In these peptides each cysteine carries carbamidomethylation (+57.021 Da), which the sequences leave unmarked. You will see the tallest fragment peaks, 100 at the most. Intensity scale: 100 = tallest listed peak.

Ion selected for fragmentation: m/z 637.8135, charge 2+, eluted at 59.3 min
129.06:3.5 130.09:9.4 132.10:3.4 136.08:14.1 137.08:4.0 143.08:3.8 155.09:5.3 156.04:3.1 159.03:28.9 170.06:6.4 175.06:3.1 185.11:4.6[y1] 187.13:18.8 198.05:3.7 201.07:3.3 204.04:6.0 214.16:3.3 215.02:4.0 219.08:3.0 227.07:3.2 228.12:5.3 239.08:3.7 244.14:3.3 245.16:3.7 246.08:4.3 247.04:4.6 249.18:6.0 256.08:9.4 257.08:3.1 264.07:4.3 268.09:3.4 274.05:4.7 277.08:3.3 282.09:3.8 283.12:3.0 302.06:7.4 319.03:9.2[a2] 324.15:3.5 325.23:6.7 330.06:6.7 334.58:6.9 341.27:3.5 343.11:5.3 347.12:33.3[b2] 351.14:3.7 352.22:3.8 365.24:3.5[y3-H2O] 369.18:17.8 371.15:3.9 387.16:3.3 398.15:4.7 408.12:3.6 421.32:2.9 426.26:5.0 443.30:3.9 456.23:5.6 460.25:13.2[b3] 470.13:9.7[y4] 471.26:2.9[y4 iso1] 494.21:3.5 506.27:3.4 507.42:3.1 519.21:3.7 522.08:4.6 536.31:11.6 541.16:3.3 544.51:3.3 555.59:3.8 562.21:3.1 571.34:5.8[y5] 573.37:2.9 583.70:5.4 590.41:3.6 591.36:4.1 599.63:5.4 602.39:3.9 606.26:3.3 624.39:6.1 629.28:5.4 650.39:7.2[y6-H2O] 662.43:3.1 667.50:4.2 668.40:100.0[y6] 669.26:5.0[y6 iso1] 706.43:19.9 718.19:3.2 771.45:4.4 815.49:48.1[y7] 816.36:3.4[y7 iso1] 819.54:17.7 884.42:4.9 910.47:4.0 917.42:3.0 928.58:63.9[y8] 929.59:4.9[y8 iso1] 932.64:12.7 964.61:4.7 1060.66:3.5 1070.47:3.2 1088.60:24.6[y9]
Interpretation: WCLFPTSTPR(+10) - 0.99
Modified residues: a heavy SILAC label on R10; Monoisotopic mass: 1273.6153 Da; Mass error: -2.2 ppm; Bonds covered: 7 of 9; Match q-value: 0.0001; Source protein: Bifunctional arginine demethylase and lysyl-hydroxylase JMJD6 (JMJD6, Q6NYC1); Precursor neutral mass: 1273.612 Da; Order not shown by the fragments: S7-P9

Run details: Sample from Homo sapiens. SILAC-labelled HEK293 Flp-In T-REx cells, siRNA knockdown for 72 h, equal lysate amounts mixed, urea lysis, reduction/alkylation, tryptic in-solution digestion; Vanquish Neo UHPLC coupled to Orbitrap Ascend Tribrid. Sample details: strain: HEK293 Flp-In T-REx; material: whole cell lysate; medium: SILAC DMEM high glucose with 10% dialyzed FBS; time: 72 h after siRNA transfection; silac mix: TRABD siRNA versus non-targeting siRNA. The proteins had been digested by trypsin. The spectra come from Orbitrap Ascend, and fragmentation was by HCD. Fragment tolerance: 0.5 m/z.